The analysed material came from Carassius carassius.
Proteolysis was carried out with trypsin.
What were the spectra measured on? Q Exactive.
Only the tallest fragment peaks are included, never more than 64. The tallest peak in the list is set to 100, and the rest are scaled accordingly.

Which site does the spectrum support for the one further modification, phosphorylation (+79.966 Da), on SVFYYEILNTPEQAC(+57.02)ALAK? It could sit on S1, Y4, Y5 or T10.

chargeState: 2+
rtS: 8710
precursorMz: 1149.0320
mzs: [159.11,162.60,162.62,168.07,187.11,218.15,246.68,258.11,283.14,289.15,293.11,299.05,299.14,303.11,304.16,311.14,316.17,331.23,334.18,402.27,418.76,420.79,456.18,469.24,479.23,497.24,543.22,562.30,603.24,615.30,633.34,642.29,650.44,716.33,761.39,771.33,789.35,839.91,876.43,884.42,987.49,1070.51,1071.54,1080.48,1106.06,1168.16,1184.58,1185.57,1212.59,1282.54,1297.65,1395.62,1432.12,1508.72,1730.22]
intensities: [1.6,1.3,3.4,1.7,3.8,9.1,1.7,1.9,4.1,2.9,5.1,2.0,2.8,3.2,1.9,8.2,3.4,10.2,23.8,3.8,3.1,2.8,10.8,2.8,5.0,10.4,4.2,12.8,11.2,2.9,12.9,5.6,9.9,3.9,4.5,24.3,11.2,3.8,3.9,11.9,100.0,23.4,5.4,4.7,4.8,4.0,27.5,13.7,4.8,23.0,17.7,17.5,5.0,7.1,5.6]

ion(s): b6 at 789.35, y11 at 1282.54 and y12 at 1395.62 | fits: T10 | does not fit: Y5. T10 accounts for b6 at 789.35, y11 at 1282.54 and y12 at 1395.62, which Y4 cannot do. With the modification on T10 there is a fit to b3 at 334.18, y11 at 1282.54 and y12 at 1395.62; with it on S1 there is not. The site turns out to be T10: SVFYYEILNT(+79.97)PEQAC(+57.02)ALAK.

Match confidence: very high
Peaks accounted for:
| m/z | ion |
|---|---|
| 159.11 | a2 |
| 187.11 | b2 |
| 218.15 | y2 |
| 258.11 | EQ internal |
| 283.14 | FY-CO internal |
| 293.11 | YE internal |
| 303.11 | AC(+57.02)A internal |
| 311.14 | FY internal |
| 316.17 | b3-H2O |
| 331.23 | y3 |
| 334.18 | b3 |
| 402.27 | y4 |
| 456.18 | YYE internal |
| 469.24 | a4 |
| 479.23 | b4-H2O |
| 497.24 | b4 |
| 562.30 | y5 |
| 603.24 | FYYE internal |
| 633.34 | y6 |
| 642.29 | b5-H2O |
| 761.39 | y7 |
| 771.33 | b6-H2O |
| 789.35 | b6 |
| 884.42 | b7-H2O |
| 987.49 | y9 |
| 1184.58 | y11-H3PO4 |
| 1212.59 | b10-H3PO4 |
| 1282.54 | y11 |
| 1297.65 | y12-H3PO4 |
| 1395.62 | y12 |
| 1508.72 | y13 |